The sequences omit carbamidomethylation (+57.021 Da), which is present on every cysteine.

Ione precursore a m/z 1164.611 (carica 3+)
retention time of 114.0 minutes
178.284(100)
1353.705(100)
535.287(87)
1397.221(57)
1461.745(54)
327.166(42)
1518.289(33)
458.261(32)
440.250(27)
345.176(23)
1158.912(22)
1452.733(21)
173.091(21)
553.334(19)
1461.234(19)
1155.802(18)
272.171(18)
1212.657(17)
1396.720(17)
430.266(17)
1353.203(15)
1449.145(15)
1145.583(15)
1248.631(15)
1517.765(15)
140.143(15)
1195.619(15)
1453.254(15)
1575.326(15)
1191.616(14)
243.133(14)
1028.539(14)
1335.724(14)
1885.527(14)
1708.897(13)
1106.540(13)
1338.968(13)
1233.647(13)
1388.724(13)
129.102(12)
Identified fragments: {"535.287": "y(5)", "1461.745": "y(27) 2+ M+1", "327.166": "b(4)-H2O", "458.261": "b(5)", "440.250": "b(5)-H2O", "345.176": "b(4)", "1452.733": "y(27)-NH3 2+", "173.091": "b(2)", "553.334": "b(6)-H2O", "1461.234": "y(27) 2+", "1396.720": "y(26) 2+", "430.266": "a(5)", "1353.203": "y(25) 2+", "1195.619": "y(22)-H2O 2+", "1708.897": "y(15)", "1233.647": "y(11)", "129.102": "y(1)-H2O"}
Top hit: TATALLESPLSATVEDALQSFLKAEELQPGFSK (confidence 0.90)
Modifications: none | Elemental formula: C156H251N37O53 | Calculated mass: 3490.8083 Da | Bond coverage: 9 of 32 | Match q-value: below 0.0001 | From protein: Regulator of microtubule dynamics protein 3 (RMDN3, Q96TC7) | Protein's organism: Homo sapiens | Measured neutral mass: 3490.811 Da | Residues the ladder does not order: T1-A2, T3-A4, P9-L18, Q19-L22, K23-Q28, P29-K33

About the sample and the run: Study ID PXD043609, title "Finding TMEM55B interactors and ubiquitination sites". The sample analysed here came from Homo sapiens. The digestion used trypsin. Run on Orbitrap Fusion Lumos, fragmented with HCD.